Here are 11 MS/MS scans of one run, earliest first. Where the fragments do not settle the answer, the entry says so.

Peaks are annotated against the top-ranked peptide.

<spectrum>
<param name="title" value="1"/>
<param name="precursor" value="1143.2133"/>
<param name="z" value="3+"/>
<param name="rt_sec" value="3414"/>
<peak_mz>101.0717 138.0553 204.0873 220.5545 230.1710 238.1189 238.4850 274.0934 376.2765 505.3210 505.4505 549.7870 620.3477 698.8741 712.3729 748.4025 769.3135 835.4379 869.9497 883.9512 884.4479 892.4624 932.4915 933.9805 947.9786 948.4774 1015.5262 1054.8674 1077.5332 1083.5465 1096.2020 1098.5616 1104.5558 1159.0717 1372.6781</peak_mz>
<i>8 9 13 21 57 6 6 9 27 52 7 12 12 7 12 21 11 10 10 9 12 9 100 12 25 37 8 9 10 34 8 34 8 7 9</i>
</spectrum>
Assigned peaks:
y1+	376.2765
y2+	505.3210
y3+	620.3477
y5+	748.4025
y6+	835.4379
y7+	932.4915
y8-H3PO4+	1015.5262
b7-CH4SO+	769.3135
imm(Q)	101.0717
cleaved tag	230.1710
Peptide: (+42.01)-M(+15.99)EEGGRDK(+229.16)TPVQSQQPSATT(+79.97)PSGADEK(+229.16) (50%); or (+42.01)-M(+15.99)EEGGRDK(+229.16)T(+79.97)PVQSQQPSATTPSGADEK(+229.16) (20%); or (+42.01)-M(+15.99)EEGGRDK(+229.16)TPVQSQQPS(+79.97)ATTPSGADEK(+229.16) (5%); or (+42.01)-M(+15.99)EEGGRDK(+229.16)TPVQS(+79.97)QQPSATTPSGADEK(+229.16) (5%); or another sequence or form (20%)
Positional isomers that this scan does not fully resolve.

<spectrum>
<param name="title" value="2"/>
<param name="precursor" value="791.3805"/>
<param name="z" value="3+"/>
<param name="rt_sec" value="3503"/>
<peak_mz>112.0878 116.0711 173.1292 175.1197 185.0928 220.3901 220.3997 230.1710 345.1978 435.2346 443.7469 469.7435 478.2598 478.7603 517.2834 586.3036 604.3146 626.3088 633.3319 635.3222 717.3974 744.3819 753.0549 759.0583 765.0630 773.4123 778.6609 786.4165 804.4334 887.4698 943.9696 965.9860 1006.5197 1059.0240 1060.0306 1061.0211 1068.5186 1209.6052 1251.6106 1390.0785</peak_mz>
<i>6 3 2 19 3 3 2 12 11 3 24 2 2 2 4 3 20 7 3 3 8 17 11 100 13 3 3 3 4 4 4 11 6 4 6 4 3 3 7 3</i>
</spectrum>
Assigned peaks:
y1+	175.1197
y6+	633.3319
y8++	443.7469
b1+	345.1978
b3+	517.2834
b4+	604.3146
b5+	717.3974
b6+	804.4334
b8+	1006.5197
y8-NH3++	435.2346
y9-H3PO4++	478.2598
b4-H2O+	586.3036
b6-H2O+	786.4165
b7-H2O+	887.4698
imm(R-NH3)	112.0878
cleaved tag	230.1710
y9-H3PO4++ iso1	478.7603
Peptide: (+229.16)-DTASLSTTPSES(+79.97)PRAQATSR (90%)

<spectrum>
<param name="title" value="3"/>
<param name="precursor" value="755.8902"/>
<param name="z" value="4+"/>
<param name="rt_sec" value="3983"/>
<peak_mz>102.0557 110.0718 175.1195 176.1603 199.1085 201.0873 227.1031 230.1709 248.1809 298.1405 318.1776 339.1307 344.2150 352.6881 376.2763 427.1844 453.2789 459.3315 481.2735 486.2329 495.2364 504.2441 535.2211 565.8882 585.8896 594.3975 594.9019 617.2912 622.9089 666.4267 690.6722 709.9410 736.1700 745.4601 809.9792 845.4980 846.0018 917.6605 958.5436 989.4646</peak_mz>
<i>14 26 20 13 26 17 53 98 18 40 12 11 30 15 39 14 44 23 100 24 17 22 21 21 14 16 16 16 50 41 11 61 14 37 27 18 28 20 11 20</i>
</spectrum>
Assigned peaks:
y1+	376.2763
y4+	917.6605
y4++	459.3315
y7++	565.8882
y8++	594.3975
y9++	622.9089
y10++	666.4267
y11++	709.9410
y12++	745.4601
y13++	809.9792
y14++	845.4980
y16++	958.5436
b1+	344.2150
b2+	481.2735
b4++	318.1776
y8-NH3++	585.8896
b5-H3PO4++	352.6881
b8-H3PO4++	504.2441
b10-H3PO4++	617.2912
a2+	453.2789
int(PE-CO)	199.1085
int(EA)	201.0873
int(PE)	227.1031
int(PEA)	298.1405
int(PEAE)	427.1844
imm(E)	102.0557
imm(H)	110.0718
cleaved tag	230.1709
y8++ iso1	594.9019
y14++ iso1	846.0018
Peptide: (+229.16)-NHPGS(+79.97)DTSPEAEASSGGGGVALK(+229.16)K(+229.16) (65%); or (+229.16)-NHPGSDTS(+79.97)PEAEASSGGGGVALK(+229.16)K(+229.16) (25%); or (+229.16)-NHPGSDT(+79.97)SPEAEASSGGGGVALK(+229.16)K(+229.16) (5%)
Positional isomers that this scan does not fully resolve.

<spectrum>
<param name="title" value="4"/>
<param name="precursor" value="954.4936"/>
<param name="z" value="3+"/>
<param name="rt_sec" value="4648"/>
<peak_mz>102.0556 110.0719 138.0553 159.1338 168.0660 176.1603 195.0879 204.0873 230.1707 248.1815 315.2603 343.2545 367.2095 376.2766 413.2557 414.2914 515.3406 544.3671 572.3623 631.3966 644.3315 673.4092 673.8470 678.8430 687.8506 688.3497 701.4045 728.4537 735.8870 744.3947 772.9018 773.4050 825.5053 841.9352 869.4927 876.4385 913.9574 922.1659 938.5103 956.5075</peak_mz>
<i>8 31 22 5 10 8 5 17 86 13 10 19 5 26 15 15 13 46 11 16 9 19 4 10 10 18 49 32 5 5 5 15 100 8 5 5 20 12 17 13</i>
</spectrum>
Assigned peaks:
y1+	376.2766
y3+	544.3671
y4+	631.3966
y5+	728.4537
y6+	825.5053
y6++	413.2557
b1+	343.2545
b2+	414.2914
b3+	515.3406
b4+	572.3623
b5+	701.4045
b7+	869.4927
b8-H3PO4+	938.5103
b11-H3PO4++	644.3315
b12-H3PO4++	687.8506
b13-H3PO4++	744.3947
b14-H3PO4++	772.9018
a1+	315.2603
a5+	673.4092
int(GH)	195.0879
imm(E)	102.0556
imm(H)	110.0719
cleaved tag	230.1707
Peptide: (+229.16)-LATGEPAS(+79.97)PHDSLGHSGLPPSPAK(+229.16) (99%)

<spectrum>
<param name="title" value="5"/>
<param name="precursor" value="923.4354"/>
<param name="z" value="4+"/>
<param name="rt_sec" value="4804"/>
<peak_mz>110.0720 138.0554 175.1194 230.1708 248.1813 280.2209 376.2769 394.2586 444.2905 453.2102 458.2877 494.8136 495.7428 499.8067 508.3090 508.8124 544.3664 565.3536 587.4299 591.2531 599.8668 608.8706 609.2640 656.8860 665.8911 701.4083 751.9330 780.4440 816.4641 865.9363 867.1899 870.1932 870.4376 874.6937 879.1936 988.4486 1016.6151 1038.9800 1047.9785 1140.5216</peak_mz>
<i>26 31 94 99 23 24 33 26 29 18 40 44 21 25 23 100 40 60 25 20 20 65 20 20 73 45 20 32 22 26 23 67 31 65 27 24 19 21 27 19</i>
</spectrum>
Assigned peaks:
y1+	175.1194
y3+	453.2102
b1+	587.4299
b3++	394.2586
b5++	458.2877
b6+	1016.6151
b6++	508.8124
b7++	565.3536
b8++	608.8706
b9++	665.8911
b10++	701.4083
b11++	751.9330
b12++	780.4440
y5-H3PO4+	609.2640
b6-H2O++	499.8067
b8-H2O++	599.8668
b9-H2O++	656.8860
cleaved tag	230.1708
Peptide: (+229.16)-K(+229.16)AEGATLSNATGAVES(+79.97)TSQAGDRGSVSS(+79.97)YDR (20%); or (+229.16)-K(+229.16)AEGATLSNATGAVESTS(+79.97)QAGDRGSVSS(+79.97)YDR (15%); or (+229.16)-K(+229.16)AEGATLSNATGAVESTSQAGDRGS(+79.97)VSS(+79.97)YDR (15%); or (+229.16)-K(+229.16)AEGATLSNATGAVEST(+79.97)SQAGDRGSVSS(+79.97)YDR (10%); or another sequence or form (40%)
Positional isomers that this scan does not fully resolve.

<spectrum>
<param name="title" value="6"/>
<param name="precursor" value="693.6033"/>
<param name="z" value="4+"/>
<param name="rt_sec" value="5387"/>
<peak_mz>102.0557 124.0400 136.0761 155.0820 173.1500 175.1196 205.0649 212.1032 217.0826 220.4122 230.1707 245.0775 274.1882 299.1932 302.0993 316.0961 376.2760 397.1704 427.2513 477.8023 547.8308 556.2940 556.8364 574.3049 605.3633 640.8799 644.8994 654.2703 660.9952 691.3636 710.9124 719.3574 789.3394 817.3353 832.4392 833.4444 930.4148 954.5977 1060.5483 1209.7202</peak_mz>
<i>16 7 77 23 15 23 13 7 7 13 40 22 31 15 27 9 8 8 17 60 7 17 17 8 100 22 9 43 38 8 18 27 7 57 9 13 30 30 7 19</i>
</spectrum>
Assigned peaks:
y1+	175.1196
y2+	274.1882
y6+	954.5977
y6++	477.8023
y8++	556.8364
y9+	1209.7202
y9++	605.3633
y10++	640.8799
b1+	397.1704
b3+	654.2703
b4+	817.3353
b5+	930.4148
y8-H2O++	547.8308
b2-H3PO4+	427.2513
b3-H3PO4+	556.2940
b4-H3PO4+	719.3574
b5-H3PO4+	832.4392
b7-H3PO4+	1060.5483
a4+	789.3394
int(PG)	155.0820
int(GM(+15.99))	205.0649
int(DE-CO)	217.0826
int(DE)	245.0775
int(DEG)	302.0993
imm(E)	102.0557
imm(Y)	136.0761
cleaved tag	230.1707
Peptide: (+229.16)-S(+79.97)QEYLLDEGM(+15.99)APGTPPK(+229.16)EVR (99%)

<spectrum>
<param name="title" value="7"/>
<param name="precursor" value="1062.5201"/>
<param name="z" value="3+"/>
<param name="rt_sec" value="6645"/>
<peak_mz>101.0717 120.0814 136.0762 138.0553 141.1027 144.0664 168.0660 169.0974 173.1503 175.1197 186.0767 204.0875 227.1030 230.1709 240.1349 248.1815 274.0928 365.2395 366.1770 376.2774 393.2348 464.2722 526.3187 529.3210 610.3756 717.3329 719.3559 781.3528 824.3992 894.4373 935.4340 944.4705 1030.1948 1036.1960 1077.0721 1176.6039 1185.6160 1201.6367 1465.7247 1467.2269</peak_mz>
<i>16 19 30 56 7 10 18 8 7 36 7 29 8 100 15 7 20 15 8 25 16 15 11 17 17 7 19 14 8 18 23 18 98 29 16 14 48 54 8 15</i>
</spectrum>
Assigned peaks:
y1+	175.1197
y12+	1201.6367
y20++	1077.0721
b1+	393.2348
b2+	464.2722
y22-NH3++	1176.6039
b5-H3PO4+	719.3559
b7-H3PO4+	935.4340
b12-H3PO4++	781.3528
b14-H3PO4++	894.4373
a1+	365.2395
int(PAA)	240.1349
imm(Q)	101.0717
imm(Y)	136.0762
cleaved tag	230.1709
Peptide: (+229.16)-YAAS(+79.97)DSEPERDELLVPAAAGPYATVQR (65%); or (+229.16)-YAASDS(+79.97)EPERDELLVPAAAGPYATVQR (25%)
Positional isomers that this scan does not fully resolve.

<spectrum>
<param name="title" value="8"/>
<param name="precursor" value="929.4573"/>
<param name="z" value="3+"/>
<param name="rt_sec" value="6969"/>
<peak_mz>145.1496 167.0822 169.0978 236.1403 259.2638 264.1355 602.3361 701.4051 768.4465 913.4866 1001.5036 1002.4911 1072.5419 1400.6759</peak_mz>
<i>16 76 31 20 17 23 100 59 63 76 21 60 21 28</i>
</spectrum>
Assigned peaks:
y10+	1001.5036
y11+	1072.5419
b4+	602.3361
b5+	701.4051
b7+	913.4866
int(AP)	169.0978
Peptide: (+229.16)-AAETVPDLPS(+79.97)PPTEAPAPASNTSTR (50%); or (+229.16)-AAETVPDLPSPPT(+79.97)EAPAPASNTSTR (5%); or another sequence or form (45%)
Positional isomers that this scan does not fully resolve.

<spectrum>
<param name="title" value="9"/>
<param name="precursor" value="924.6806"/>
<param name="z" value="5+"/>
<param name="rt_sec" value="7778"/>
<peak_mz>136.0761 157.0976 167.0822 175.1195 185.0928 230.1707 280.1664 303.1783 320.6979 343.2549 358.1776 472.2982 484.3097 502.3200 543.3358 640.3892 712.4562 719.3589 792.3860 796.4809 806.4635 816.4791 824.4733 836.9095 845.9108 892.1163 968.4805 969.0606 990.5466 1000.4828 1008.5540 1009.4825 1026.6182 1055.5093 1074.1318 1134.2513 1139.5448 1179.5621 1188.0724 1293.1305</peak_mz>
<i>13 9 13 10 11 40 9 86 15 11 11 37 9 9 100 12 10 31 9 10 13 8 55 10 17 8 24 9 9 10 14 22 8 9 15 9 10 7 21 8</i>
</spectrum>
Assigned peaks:
y1+	175.1195
y2+	303.1783
y9+	968.4805
y10+	1055.5093
y13++	719.3589
b1+	343.2549
b2+	472.2982
b3+	543.3358
b4+	640.3892
b6+	824.4733
b8+	1008.5540
b16++	969.0606
b18++	1074.1318
y16-H3PO4++	845.9108
y19-H3PO4++	1009.4825
y21-H3PO4++	1139.5448
y22-H3PO4++	1188.0724
y24-H3PO4++	1293.1305
b6-H2O+	806.4635
b8-H2O+	990.5466
a6+	796.4809
int(PS-CO)	157.0976
int(PS-H2O)	167.0822
int(PS)	185.0928
int(PPY)	358.1776
int(GSK(+229.16)-H2O)	484.3097
int(GSK(+229.16))	502.3200
imm(Y)	136.0761
cleaved tag	230.1707
Peptide: (+229.16)-LEAPPSPSLGSGLGSK(+229.16)PLPPYPTEPSS(+79.97)PERSPPSPATDQR (75%); or (+229.16)-LEAPPSPSLGSGLGSK(+229.16)PLPPYPTEPS(+79.97)SPERSPPSPATDQR (15%)
Positional isomers that this scan does not fully resolve.

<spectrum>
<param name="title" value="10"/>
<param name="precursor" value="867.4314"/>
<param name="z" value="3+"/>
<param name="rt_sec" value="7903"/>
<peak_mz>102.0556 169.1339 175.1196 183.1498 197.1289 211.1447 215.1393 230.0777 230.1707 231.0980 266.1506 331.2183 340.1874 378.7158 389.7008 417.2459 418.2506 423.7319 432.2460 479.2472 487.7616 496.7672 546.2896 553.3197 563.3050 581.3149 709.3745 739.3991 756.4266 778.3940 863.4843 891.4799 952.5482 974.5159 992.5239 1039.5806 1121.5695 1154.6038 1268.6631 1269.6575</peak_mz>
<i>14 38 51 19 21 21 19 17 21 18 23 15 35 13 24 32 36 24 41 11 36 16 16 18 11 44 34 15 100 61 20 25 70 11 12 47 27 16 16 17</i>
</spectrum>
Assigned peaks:
y1+	175.1196
y3+	417.2459
y4+	546.2896
y6+	756.4266
y6++	378.7158
y8+	952.5482
y9+	1039.5806
y10+	1154.6038
b1+	331.2183
b2+	418.2506
b3+	581.3149
b4+	709.3745
y6-NH3+	739.3991
b3-H2O+	563.3050
b5-H3PO4+	778.3940
b6-H3PO4+	891.4799
b7-H3PO4+	992.5239
b8-H3PO4+	1121.5695
a3+	553.3197
int(PV-CO)	169.1339
int(PL-CO)	183.1498
int(PV)	197.1289
int(PL)	211.1447
int(LT)	215.1393
int(ND)	230.0777
int(TE)	231.0980
int(PLE)	340.1874
imm(E)	102.0556
cleaved tag	230.1707
Peptide: (+229.16)-TSYQS(+79.97)LTELNDSPVPLELER (98%)

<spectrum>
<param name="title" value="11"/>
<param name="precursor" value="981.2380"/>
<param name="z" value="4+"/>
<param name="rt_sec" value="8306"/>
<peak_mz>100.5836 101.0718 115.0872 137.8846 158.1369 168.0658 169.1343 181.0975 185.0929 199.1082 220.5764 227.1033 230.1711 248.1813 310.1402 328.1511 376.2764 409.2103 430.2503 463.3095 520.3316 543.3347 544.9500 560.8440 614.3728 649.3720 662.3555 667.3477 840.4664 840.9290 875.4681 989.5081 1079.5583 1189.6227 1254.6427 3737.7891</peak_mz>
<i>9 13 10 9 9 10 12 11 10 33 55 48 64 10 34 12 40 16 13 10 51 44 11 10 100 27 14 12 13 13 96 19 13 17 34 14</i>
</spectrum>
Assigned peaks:
y1+	376.2764
y2+	463.3095
y3+	520.3316
y4+	649.3720
y6+	875.4681
y7+	989.5081
y9+	1189.6227
b2+	430.2503
b3+	543.3347
b4+	614.3728
b6+	840.4664
b10-H3PO4+	1254.6427
int(TP-H2O)	181.0975
int(TP)	199.1082
int(PE)	227.1033
int(PET-H2O)	310.1402
int(PET)	328.1511
imm(Q)	101.0718
cleaved tag	230.1711
Peptide: (+229.16)-AELAPETTET(+79.97)PVETPETVQATDLSLNPEEGSK(+229.16) (40%); or (+229.16)-AELAPET(+79.97)TETPVETPETVQATDLSLNPEEGSK(+229.16) (20%); or (+229.16)-AELAPETT(+79.97)ETPVETPETVQATDLSLNPEEGSK(+229.16) (15%); or (+229.16)-AELAPETTETPVET(+79.97)PETVQATDLSLNPEEGSK(+229.16) (10%)
Positional isomers that this scan does not fully resolve.

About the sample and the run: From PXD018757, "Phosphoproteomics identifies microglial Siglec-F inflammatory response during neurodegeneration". The sample was sourced from Mus musculus. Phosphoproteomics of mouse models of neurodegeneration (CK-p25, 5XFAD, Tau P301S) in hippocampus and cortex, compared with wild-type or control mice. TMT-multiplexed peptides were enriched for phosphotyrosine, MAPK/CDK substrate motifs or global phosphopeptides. Urea lysis, trypsin digestion, TMT 6/10-plex labelling, pTyr IP plus IMAC, pSer/pThr motif IP, high-pH fractionation, Fe-NTA; nanoLC-MS/MS on Q Exactive Plus/HF-X Orbitrap, HCD. Sample details: method: TMT labelled, phosphopeptide enrichment, LC-MS/MS. Peptides were produced with trypsin as the protease. Fragmentation was carried out by HCD.